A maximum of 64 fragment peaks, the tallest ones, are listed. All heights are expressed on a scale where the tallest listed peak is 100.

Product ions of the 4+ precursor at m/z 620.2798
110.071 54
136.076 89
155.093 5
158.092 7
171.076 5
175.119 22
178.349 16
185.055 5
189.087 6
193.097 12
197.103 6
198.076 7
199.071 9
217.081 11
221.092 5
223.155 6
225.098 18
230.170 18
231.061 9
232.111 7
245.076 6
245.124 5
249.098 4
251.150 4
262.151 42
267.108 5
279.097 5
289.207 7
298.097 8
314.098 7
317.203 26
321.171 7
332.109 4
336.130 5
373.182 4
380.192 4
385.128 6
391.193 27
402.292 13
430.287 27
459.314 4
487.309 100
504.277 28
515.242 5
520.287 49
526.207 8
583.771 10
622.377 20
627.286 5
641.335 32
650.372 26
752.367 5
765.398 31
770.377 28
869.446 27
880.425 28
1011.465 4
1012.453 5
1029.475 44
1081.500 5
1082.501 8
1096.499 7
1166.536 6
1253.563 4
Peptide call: [TMT6plex]-SIGYDDTDESHC[Carbamidomethyl]VEHIESR
ID confidence: high
Modifications: a TMT 6/10/11-plex tag on the N-terminus and carbamidomethylation on C12
Theoretical neutral mass: 2477.0968 Da
Bond coverage: 17 of 18
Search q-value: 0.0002
Organism: Mus musculus
Marked peaks:
H immonium 110.07
Y immonium 136.08
y1-NH3+ 158.09
y1+ 175.12
int. DT-CO 189.09
int. GY-CO 193.10
int. SH-CO 197.10
int. DT-H2O 199.07
int. DT 217.08
int. GY 221.09
int. HI-CO 223.16
int. SH 225.10
whole tag 230.17
int. DD 231.06
int. DE 245.08
y2-NH3+ 245.12
int. EH-H2O 249.10
int. HI 251.15
y2+ 262.15
int. EH 267.11
int. YD 279.10
a1+ 289.21
int. HC[Carbamidomethyl] 298.10
int. DDT-H2O 314.10
b1+ 317.20
y5++ 321.17
int. DDT 332.11
y3-H2O+ 373.18
int. EHI 380.19
int. SHC[Carbamidomethyl] 385.13
y3+ 391.19
a2+ 402.29
b2+ 430.29
a3+ 459.31
b3+ 487.31
y4+ 504.28
y8++ 515.24
int. HC[Carbamidomethyl]VE 526.21
y9++ 583.77
a4+ 622.38
y10++ 627.29
y5+ 641.34
b4+ 650.37
y6-H2O+ 752.37
b5+ 765.40
y6+ 770.38
y7+ 869.45
b6+ 880.43
y8-H2O+ 1011.47
y8-NH3+ 1012.45
y8+ 1029.48
b8+ 1096.50
y9+ 1166.54
y10+ 1253.56

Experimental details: The study's record names Homo sapiens and Mus musculus. Sample conditions: material: patient-derived xenograft tumor; clinical group: ER-positive breast cancer; fraction: 04. The peptides come from proteins digested with trypsin. The fragmentation method was HCD, and the measurements were made on LTQ Orbitrap.